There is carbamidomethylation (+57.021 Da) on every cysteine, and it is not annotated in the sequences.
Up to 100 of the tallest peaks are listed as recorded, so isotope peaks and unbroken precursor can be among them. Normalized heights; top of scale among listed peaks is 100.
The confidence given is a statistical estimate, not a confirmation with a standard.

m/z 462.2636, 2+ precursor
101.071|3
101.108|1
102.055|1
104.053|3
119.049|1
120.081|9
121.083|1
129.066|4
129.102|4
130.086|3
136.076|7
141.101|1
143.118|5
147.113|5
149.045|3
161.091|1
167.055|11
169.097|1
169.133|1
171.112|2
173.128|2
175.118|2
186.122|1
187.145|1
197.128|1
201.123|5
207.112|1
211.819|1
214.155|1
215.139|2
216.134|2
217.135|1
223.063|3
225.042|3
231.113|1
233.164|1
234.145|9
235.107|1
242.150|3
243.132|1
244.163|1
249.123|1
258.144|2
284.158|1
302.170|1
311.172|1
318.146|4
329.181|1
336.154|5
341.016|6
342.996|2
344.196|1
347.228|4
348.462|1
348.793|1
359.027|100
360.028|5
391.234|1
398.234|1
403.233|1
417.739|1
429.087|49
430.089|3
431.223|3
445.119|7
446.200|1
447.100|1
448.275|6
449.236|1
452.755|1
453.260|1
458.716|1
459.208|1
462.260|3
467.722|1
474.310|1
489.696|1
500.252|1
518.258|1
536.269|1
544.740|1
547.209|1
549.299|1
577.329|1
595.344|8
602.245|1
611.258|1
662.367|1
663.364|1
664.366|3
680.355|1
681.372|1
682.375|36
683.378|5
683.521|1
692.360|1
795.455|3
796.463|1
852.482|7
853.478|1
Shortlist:
1. AGISFTLSK | confident, 99%
Intensity explained: 35% | Bond coverage: 8 of 8 | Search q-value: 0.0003 | Neutral mass: 922.513 Da | Residues whose order the peaks leave open: none
Fragment assignments:
101.071,a(2)
101.108,K immonium
120.081,F immonium
121.083,F immonium M+1
129.066,b(2)
129.102,y(1)-H2O
130.086,y(1)-NH3
147.113,y(1)
214.155,a(3)
216.134,y(2)-H2O
217.135,y(2)-H2O M+1
234.145,y(2)
242.150,b(3)
258.144,GIS internal
284.158,TLS-H2O internal
302.170,TLS internal
311.172,b(4)-H2O
318.146,SFT-H2O internal
329.181,b(4)
336.154,SFT internal
347.228,y(3)
398.234,y(7)^2
417.739,y(8)-H2O^2
448.275,y(4)
449.236,ISFT internal
462.260,prec^2
577.329,y(5)-H2O
595.344,y(5)
664.366,y(6)-H2O
682.375,y(6)
683.378,y(6) M+1
795.455,y(7)
796.463,y(7) M+1
852.482,y(8)
853.478,y(8) M+1

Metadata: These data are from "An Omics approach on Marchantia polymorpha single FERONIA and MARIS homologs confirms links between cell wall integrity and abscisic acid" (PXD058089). The sample comes from Marchantia polymorpha. Enzymatic digestion was performed using trypsin. Data were collected with HCD fragmentation on Q Exactive Plus.